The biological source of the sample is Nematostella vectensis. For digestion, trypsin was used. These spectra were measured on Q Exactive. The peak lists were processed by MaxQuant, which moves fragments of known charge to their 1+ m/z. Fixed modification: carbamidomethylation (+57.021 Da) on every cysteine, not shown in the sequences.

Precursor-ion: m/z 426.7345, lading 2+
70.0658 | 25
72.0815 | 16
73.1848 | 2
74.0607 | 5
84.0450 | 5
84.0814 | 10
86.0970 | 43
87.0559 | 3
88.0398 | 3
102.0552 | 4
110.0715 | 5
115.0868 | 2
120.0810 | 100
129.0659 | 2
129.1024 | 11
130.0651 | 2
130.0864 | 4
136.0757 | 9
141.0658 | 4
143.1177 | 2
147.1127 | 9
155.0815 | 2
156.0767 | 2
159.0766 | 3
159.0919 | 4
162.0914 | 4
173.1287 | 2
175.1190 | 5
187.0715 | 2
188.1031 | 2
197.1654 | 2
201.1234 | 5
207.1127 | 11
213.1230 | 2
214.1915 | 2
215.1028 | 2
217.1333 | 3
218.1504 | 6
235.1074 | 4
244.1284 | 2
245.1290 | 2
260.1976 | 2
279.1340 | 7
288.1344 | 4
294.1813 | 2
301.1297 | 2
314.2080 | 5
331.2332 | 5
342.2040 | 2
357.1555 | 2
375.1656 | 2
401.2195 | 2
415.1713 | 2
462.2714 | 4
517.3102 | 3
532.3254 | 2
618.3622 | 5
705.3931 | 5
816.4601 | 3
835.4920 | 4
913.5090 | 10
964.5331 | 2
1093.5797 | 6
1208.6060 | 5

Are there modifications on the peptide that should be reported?
No, there is none to report.

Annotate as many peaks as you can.
147.1127: y1, 218.1504: y2, 331.2332: y3, 517.3102: y4, 618.3622: y5, 705.3931: y6, 235.1074: b2, 129.1024: y1-H2O, 130.0864: y1-NH3, 201.1234: y2-NH3, 314.2080: y3-NH3, 207.1127: a2, 288.1344: int TW, 357.1555: int STW-H2O, 375.1656: int STW, 401.2195: int TWL, 74.0607: immonium T, 84.0814: immonium K-NH3, 86.0970: immonium L/I, 120.0810: immonium F, 159.0919: immonium W

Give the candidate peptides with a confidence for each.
{"FSTWLAK": 0.98}

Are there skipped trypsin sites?
No missed cleavages.

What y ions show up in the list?
y1, y2, y3, y4, y5 and y6.

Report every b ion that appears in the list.
b2.

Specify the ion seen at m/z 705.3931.
At m/z 705.3931 the ion is y6, which denotes the last 6 residues (STWLAK), charge 1+.